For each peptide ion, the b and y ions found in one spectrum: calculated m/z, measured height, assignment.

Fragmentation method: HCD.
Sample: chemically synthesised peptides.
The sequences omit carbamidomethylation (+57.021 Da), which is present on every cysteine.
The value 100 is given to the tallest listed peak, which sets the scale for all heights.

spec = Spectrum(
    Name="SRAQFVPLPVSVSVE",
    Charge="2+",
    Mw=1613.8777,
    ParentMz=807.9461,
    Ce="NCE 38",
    peaks=[
    (148.06,17,"y1"),
    (244.14,2,"b2"),
    (247.13,13,"y2"),
    (315.18,2,"b3"),
    (334.16,4,"y3"),
    (393.72,22,"b7^2"),
    (443.24,4,"b4"),
    (450.26,5,"b8^2"),
    (498.78,13,"b9^2"),
    (590.30,15,"b5"),
    (689.37,49,"b6"),
    (716.38,2,"y7"),
    (786.43,5,"b7"),
    (899.51,100,"b8"),
    (996.56,1,"b9"),
    (1095.63,12,"b10"),
    (1182.66,7,"b11"),
    (1281.73,3,"b12"),
    (1368.76,2,"b13")
]
)

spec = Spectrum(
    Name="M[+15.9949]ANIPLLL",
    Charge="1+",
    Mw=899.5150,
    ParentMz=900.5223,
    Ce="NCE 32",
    peaks=[
    (219.08,100,"b2"),
    (245.19,21,"y2"),
    (333.12,86,"b3"),
    (358.27,5,"y3"),
    (446.21,56,"b4"),
    (455.32,80,"y4"),
    (543.26,8,"b5"),
    (568.41,8,"y5"),
    (656.34,17,"b6"),
    (769.43,14,"b7")
]
)

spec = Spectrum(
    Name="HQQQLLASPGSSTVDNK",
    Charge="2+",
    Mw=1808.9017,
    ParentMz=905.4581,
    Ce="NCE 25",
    peaks=[
    (147.11,5,"y1"),
    (261.16,52,"y2"),
    (266.12,51,"b2"),
    (376.18,22,"y3"),
    (394.18,13,"b3"),
    (475.25,8,"y4"),
    (522.24,16,"b4"),
    (574.30,2,"b11^2"),
    (576.30,6,"y5"),
    (635.33,35,"b5"),
    (663.33,8,"y6"),
    (708.87,3,"y14^2"),
    (748.41,44,"b6"),
    (750.36,3,"y7"),
    (772.90,2,"y15^2"),
    (807.38,5,"y8"),
    (819.45,64,"b7"),
    (832.41,2,"b16^2"),
    (836.93,20,"y16^2"),
    (904.44,100,"y9"),
    (906.48,77,"b8"),
    (991.47,66,"y10"),
    (1060.55,3,"b10"),
    (1062.51,53,"y11"),
    (1147.59,5,"b11"),
    (1175.59,33,"y12"),
    (1234.62,4,"b12"),
    (1288.67,14,"y13"),
    (1335.67,3,"b13"),
    (1416.73,12,"y14"),
    (1434.73,12,"b14"),
    (1544.79,30,"y15"),
    (1549.76,30,"b15"),
    (1663.80,3,"b16"),
    (1672.85,2,"y16")
]
)

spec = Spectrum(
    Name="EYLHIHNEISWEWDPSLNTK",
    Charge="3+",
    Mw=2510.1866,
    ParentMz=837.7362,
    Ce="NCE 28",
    peaks=[
    (147.11,3,"y1"),
    (248.16,3,"y2"),
    (293.11,3,"b2"),
    (362.20,7,"y3"),
    (454.22,3,"b7^2"),
    (518.75,44,"b8^2"),
    (543.26,8,"b4"),
    (562.32,2,"y5"),
    (575.29,17,"b9^2"),
    (618.80,23,"b10^2"),
    (638.30,7,"y10^2"),
    (656.34,9,"b5"),
    (659.37,100,"y6"),
    (711.84,3,"b11^2"),
    (774.40,33,"y7"),
    (776.36,27,"b12^2"),
    (793.40,8,"b6"),
    (869.40,6,"b13^2"),
    (907.44,6,"b7"),
    (926.92,7,"b14^2"),
    (960.48,54,"y8"),
    (1036.48,13,"b8"),
    (1089.52,22,"y9"),
    (1149.57,18,"b9"),
    (1236.60,9,"b10"),
    (1275.60,14,"y10"),
    (1362.63,15,"y11")
]
)

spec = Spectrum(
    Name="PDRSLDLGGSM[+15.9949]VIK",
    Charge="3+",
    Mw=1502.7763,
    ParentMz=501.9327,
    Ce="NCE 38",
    peaks=[
    (147.11,20,"y1"),
    (213.09,2,"b2"),
    (228.61,4,"b4^2"),
    (260.20,16,"y2"),
    (285.16,4,"b5^2"),
    (297.17,2,"y5^2"),
    (342.67,63,"b6^2"),
    (359.27,7,"y3"),
    (369.19,7,"b3"),
    (399.21,2,"b7^2"),
    (427.72,1,"b8^2"),
    (456.22,9,"b4"),
    (499.75,2,"b10^2"),
    (506.30,4,"y4"),
    (569.30,11,"b5"),
    (593.33,5,"y5"),
    (650.35,8,"y6"),
    (684.33,100,"b6"),
    (703.87,2,"y13^2"),
    (707.38,28,"y7"),
    (797.42,4,"b7"),
    (820.46,2,"y8"),
    (854.44,2,"b8"),
    (911.46,2,"b9"),
    (998.49,1,"b10"),
    (1145.53,1,"b11")
]
)

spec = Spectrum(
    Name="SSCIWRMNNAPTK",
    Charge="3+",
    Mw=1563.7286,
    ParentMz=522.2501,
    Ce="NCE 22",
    peaks=[
    (175.07,22,"b2"),
    (335.10,8,"b3"),
    (345.21,3,"y3"),
    (395.69,3,"b6^2"),
    (448.19,6,"b4"),
    (466.24,14,"y8^2"),
    (559.28,64,"y9^2"),
    (615.82,53,"y10^2"),
    (644.34,3,"y6"),
    (695.84,100,"y11^2"),
    (739.36,14,"y12^2")
]
)